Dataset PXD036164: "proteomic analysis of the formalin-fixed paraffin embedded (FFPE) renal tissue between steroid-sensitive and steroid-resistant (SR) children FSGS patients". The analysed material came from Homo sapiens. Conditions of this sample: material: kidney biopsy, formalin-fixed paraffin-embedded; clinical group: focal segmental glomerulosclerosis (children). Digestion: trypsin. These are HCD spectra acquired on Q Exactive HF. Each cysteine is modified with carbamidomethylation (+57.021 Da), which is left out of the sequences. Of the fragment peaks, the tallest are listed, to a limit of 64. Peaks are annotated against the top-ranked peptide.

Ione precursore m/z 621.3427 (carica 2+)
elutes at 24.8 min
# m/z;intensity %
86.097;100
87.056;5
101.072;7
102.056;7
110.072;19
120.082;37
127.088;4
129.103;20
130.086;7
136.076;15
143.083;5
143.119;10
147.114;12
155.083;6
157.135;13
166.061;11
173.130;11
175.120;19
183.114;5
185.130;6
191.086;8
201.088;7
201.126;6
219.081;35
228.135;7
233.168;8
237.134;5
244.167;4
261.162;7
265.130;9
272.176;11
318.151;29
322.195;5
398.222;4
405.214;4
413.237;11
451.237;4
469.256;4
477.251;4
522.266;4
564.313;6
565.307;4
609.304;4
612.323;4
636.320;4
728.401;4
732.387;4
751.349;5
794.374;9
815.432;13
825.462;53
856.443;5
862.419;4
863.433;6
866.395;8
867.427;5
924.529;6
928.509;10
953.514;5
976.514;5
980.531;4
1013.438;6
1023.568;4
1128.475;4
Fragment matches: immonium L/I (86.10); y8 (825.46); b2 (219.08); b3 (318.15); y1 (175.12); y8++ (413.24); y2 (272.18); a2 (191.09); internal PG (155.08); y9 (924.53); immonium N (87.06); y7 (728.40); internal PG-CO (127.09)
Peptide matches:
1. SMVVPGNATIPR	confident
Calculated monoisotopic mass: 1240.6598 Da
Precursor mass error: +8.9 ppm
Matched intensity: 43%
Bonds covered: 6 of 11
From protein: Sickle tail protein homolog (KIAA1217, Q5T5P2)
Taxon: Homo sapiens
Order taken from the database: S1-M2, G6-I10